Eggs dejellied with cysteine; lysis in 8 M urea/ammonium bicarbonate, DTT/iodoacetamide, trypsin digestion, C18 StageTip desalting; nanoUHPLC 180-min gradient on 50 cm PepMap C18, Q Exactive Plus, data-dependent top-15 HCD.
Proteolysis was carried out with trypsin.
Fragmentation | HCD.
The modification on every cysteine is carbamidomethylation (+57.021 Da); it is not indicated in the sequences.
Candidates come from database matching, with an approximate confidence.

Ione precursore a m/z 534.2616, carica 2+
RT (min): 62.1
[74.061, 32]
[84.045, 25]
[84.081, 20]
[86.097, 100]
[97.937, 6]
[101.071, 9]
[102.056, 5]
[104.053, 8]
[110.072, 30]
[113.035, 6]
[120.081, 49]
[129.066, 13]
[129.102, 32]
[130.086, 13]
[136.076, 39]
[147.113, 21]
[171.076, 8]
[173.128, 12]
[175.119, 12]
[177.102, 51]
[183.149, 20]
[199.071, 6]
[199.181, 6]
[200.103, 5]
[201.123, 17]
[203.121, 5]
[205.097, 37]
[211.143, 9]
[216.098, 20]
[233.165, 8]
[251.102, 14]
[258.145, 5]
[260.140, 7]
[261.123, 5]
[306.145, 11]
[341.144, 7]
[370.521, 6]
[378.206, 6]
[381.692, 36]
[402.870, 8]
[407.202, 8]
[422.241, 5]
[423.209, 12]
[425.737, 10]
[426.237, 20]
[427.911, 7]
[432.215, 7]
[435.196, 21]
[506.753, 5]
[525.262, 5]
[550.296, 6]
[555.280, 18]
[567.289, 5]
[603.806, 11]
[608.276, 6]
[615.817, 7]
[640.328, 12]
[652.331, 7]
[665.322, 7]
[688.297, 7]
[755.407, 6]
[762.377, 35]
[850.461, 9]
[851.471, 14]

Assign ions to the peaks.
imm. T at 74.061, imm. Q-NH3 at 84.045, imm. K-NH3 at 84.081, imm. Q at 101.071, imm. F at 120.081, y1-H2O at 129.102, y1-NH3 at 130.086, y1 at 147.113, a2 at 177.102, b2 at 205.097, y2-NH3 at 258.145, b3 at 306.145, PDQ internal at 341.144, y6++ at 381.692, y3 at 422.241, y7-H2O++ at 423.209, y7++ at 432.215, p-H2O++ at 525.262, y4 at 550.296, y5 at 665.322, y6 at 762.377

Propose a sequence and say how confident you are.
GFTPDQFQK
Match probability: 99%
Close rivals: none

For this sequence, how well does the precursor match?
m/z calculated: 534.2615. Resulting error: +0.3 ppm.

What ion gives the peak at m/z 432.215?
The signal at m/z 432.215 is annotated y7++: the last 7 residues (TPDQFQK), charge 2+.

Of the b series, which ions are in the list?
b2 and b3.

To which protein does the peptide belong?
DNA replication licensing factor MCM7 (MCM7, A7SEF9), residues 687 to 695.